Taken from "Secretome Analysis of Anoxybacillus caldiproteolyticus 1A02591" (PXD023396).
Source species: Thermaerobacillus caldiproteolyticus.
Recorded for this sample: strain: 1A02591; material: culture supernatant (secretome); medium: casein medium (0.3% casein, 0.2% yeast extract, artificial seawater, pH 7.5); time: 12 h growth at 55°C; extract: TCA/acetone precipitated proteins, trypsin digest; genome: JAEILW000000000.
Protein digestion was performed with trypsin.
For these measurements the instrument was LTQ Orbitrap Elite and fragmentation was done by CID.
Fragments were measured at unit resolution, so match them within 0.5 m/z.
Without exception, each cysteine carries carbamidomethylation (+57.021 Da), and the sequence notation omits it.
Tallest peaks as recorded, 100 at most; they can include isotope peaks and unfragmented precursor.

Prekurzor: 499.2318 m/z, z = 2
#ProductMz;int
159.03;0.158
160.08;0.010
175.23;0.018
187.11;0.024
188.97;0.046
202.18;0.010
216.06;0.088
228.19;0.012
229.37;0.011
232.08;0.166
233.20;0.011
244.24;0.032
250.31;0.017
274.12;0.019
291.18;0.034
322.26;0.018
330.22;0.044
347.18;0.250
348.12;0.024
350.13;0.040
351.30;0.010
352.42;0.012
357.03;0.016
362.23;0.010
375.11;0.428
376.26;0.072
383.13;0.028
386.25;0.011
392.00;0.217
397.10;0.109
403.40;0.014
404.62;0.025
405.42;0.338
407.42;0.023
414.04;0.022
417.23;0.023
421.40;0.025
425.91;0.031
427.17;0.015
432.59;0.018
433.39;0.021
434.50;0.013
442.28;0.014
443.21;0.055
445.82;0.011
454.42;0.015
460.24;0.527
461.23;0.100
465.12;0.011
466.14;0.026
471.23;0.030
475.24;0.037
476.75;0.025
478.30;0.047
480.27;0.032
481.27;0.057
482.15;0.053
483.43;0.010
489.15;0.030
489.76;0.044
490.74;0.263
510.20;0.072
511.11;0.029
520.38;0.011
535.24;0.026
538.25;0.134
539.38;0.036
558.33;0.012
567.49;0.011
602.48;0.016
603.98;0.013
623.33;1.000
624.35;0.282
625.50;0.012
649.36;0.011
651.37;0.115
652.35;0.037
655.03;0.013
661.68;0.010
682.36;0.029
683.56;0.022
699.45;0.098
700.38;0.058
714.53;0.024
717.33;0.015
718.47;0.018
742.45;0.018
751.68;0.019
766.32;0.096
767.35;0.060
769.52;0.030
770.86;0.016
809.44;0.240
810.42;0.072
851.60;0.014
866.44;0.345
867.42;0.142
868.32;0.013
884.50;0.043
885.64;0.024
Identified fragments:
159.03 → immonium W
232.08 → y2
330.22 → y3-NH3
347.18 → y3 or a3
375.11 → b3
376.26 → b3 M+1
405.42 → y6²⁺
443.21 → y4-NH3
460.24 → y4
461.23 → y4 M+1
510.20 → a4
538.25 → b4
539.38 → b4 M+1
623.33 → y5
624.35 → y5 M+1
651.37 → b5
652.35 → b5 M+1
766.32 → b6
767.35 → b6 M+1
809.44 → y6
810.42 → y6 M+1
866.44 → y7
867.42 → y7 M+1
Best match: MGWYLDGR [0.99]
Formula: C45H64N12O12S; Calculated mass: 996.4487 Da; Mass error: +0.3 ppm; Intensity explained: 67%; Bond coverage: 6 of 7; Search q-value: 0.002; Protein: Metallophosphoesterase (HNR31_003386, A0A7V9Z9P2); Taxon: Thermaerobacillus caldiproteolyticus; Measured neutral mass: 996.449 Da; Residues the ladder does not order: G7-R8